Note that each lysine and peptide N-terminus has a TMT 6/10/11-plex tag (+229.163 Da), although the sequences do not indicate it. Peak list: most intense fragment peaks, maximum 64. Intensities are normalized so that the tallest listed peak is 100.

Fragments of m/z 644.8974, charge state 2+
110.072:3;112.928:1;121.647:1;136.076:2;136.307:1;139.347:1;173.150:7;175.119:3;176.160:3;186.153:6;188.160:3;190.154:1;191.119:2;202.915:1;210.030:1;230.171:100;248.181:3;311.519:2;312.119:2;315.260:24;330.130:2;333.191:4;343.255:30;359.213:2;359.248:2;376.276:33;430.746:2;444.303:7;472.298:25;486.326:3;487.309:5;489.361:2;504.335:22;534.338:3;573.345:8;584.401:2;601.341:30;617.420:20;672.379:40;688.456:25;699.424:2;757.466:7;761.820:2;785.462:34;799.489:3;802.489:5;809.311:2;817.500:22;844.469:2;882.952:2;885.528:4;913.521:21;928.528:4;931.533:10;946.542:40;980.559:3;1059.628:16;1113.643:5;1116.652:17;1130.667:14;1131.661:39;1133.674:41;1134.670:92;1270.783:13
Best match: IEEALQK
Est. probability: 0.50
Lower-ranked matches: LEEALQK, 0.50
Measured neutral mass: 1287.780 Da
Labelled peaks (best match): 376.28 -> y1, 504.34 -> y2, 617.42 -> y3, 688.46 -> y4, 817.50 -> y5, 946.54 -> y6, 343.26 -> b1, 472.30 -> b2, 601.34 -> b3, 672.38 -> b4, 785.46 -> b5, 913.52 -> b6, 359.25 -> y1-NH3, 486.33 -> y2-H2O, 487.31 -> y2-NH3, 799.49 -> y5-H2O, 928.53 -> y6-H2O, 315.26 -> a1, 444.30 -> a2, 573.35 -> a3, 757.47 -> a5, 885.53 -> a6, 312.12 -> internal EEA-H2O, 330.13 -> internal EEA, 230.17 -> cleaved tag

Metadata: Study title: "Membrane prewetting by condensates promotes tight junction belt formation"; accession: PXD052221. The sample was taken from Canis lupus familiaris. Recorded for this sample: strain: MDCK-II. enzyme=trypsin. MS/MS acquired on Orbitrap Fusion Lumos.